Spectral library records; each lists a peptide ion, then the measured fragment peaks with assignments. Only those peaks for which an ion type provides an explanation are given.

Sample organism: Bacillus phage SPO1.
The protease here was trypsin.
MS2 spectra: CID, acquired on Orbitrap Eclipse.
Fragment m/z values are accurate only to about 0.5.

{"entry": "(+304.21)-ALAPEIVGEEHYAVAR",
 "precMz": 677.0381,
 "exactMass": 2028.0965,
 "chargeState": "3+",
 "peak_mz": [246.08,345.19,358.76,376.23,416.20,450.18,487.83,489.17,516.16,528.18,560.18,561.19,565.59,579.08,580.10,622.26,715.99,717.08,725.67,735.05,786.28,807.37,843.09,845.12,846.12,892.26,899.45,974.16,975.28,998.55,1031.20,1032.11,1130.14,1131.08,1243.42,1313.50,1314.56],
 "RelativeIntensity": [45,40,106,53,227,225,76,162,431,71,865,171,362,252,37,313,313,106,194,163,999,241,161,254,71,369,528,136,27,260,805,247,249,104,34,65,32],
 "annotation": ["y2","y3","y6^2","b1","y4","b6^2","y8^2","b2","y9^2","b8^2","b3","b3 13C","y10^2","y5","y5 13C","y11^2","y6","y6 13C","b11^2","y13^2","b5","b12^2","b13^2","y7","y7 13C","b14^2","b6","y8","y8 13C","b7","y9","y9 13C","y10","y10 13C","y11","b10","b10 13C"]}
Match confidence: 99%

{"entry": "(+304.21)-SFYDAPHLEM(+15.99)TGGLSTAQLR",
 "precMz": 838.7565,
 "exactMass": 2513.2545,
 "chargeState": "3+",
 "peak_mz": [561.72,588.08,618.24,675.03,676.13,682.75,756.12,765.35,788.19,789.04,806.52,813.76,817.32,863.70,888.15,889.26,902.17,903.04,1003.24,1004.30,1113.65,1150.25,1151.23,1279.27,1280.31],
 "RelativeIntensity": [152,22,98,64,25,137,97,111,34,20,115,92,999,23,139,44,78,17,76,22,22,45,23,70,31],
 "annotation": ["b7^2","y5","b8^2","y6","y6 13C","b9^2","b10^2 or y14-18^2","y14^2","y7","y7 13C","b11^2","y15^2","b4","b13^2","b5","b5 13C","y9","y9 13C","y10","y10 13C","b18^2","y11","y11 13C","y12","y12 13C"]}
Match confidence: 99%

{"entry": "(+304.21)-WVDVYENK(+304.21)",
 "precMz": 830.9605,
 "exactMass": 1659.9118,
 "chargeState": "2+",
 "peak_mz": [451.07,463.05,491.15,548.00,565.11,566.12,590.17,591.29,694.08,695.20,705.27,804.05,805.12,822.06,857.19,858.18,956.28,957.34,967.27,968.45,1071.51,1170.31,1171.34,1210.21,1211.14],
 "RelativeIntensity": [213,157,469,38,307,55,315,21,249,49,999,376,52,177,465,84,674,177,221,46,457,412,155,141,71],
 "annotation": ["y1","a1","b1","y2-17","y2","y2 13C","b2","b2 13C","y3","y3 13C","b3","b4","b4 13C","precursor-18^2","y4","y4 13C","y5","y5 13C","b5","b5 13C","y6","y7","y7 13C","b7","b7 13C"]}
Match confidence: 99%

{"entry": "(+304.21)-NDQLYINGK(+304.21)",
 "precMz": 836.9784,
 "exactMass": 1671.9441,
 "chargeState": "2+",
 "peak_mz": [419.12,451.20,508.17,508.98,517.18,534.10,535.13,605.24,622.20,623.13,662.21,735.21,775.27,828.17,898.27,938.31,1011.53,1023.43,1051.35,1052.52,1139.52,1140.67,1165.34,1166.38,1222.37,1223.52,1254.46,1255.57],
 "RelativeIntensity": [131,173,450,55,31,999,83,83,787,77,387,615,771,729,771,855,335,54,772,187,768,164,417,140,144,52,209,52],
 "annotation": ["b1","y1","y2","y2 13C","b2-17","b2","b2 13C","y3-17","y3","y3 13C","b3","y4","b4","precursor-18^2","y5","b5","y6","a6","b6","b6 13C","y7","y7 13C","b7","b7 13C","b8","b8 13C","y8","y8 13C"]}
Match confidence: 99%

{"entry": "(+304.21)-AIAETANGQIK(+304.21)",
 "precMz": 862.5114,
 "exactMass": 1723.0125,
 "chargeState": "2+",
 "peak_mz": [348.12,376.16,377.05,451.21,452.02,461.14,489.20,490.19,560.12,564.17,689.24,690.24,692.17,749.28,772.22,790.05,843.26,846.25,853.54,934.28,935.27,975.49,1004.43,1032.22,1035.35,1036.31,1143.41,1160.36,1164.30,1165.27,1235.57,1256.44,1273.46,1274.32,1348.43,1349.46],
 "RelativeIntensity": [151,837,46,846,49,90,696,83,200,260,336,60,58,303,61,220,109,62,422,197,33,244,34,61,340,46,33,265,160,83,999,66,594,193,746,368],
 "annotation": ["a1","b1","b1 13C","y1","y1 13C","a2","b2","b2 13C","b3","y2","b4","b4 13C","y3","y4","b5-18","b5","b6-18","y5-17","precursor-18^2","y6","y6 13C","b7","a8","b8","y7","y7 13C","b9-17","b9","y8","y8 13C","y9","b10-17","b10","b10 13C","y10","y10 13C"]}
Match confidence: 99%